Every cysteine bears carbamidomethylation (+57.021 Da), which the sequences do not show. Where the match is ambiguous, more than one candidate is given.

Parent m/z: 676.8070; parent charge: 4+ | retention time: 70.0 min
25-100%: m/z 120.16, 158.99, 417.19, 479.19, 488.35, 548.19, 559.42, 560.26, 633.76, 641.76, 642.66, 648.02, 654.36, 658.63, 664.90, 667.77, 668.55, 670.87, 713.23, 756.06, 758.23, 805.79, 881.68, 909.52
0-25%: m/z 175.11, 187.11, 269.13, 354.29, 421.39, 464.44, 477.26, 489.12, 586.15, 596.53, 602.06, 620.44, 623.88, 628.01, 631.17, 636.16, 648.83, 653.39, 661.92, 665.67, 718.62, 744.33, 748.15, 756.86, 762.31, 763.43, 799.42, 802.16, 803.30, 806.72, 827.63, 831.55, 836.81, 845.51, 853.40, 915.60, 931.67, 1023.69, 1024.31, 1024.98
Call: MHCDFAFWVGGTHENAGEVAALER (high)
Modified residues: only the fixed ones | Chemical formula: C118H170N34O36S2 | Theoretical neutral mass: 2703.1958 Da | Error: +1.1 ppm | Intensity explained: 33% | Measured neutral mass: 2703.199 Da
Labelled peaks: 175.11 (y1); 417.19 (y3); 488.35 (y4); 559.42 (y5); 658.63 (y6); 915.60 (y9); 756.06 (y15++); 805.79 (y16++); 269.13 (b2); 762.31 (b6); 909.52 (b7); 1024.31 (b18++); 744.33 (b6-H2O); 120.16 (imm F); 158.99 (imm W); 560.26 (y5 isotope)

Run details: This sample is of Methylorubrum extorquens PA1 origin. Sample details: strain: PA1; material: bacterial cells; setting: in planta (Arabidopsis thaliana phyllosphere). The protease here was trypsin. These are HCD spectra acquired on Orbitrap Fusion. MS2 resolution: low (0.5 m/z tolerance).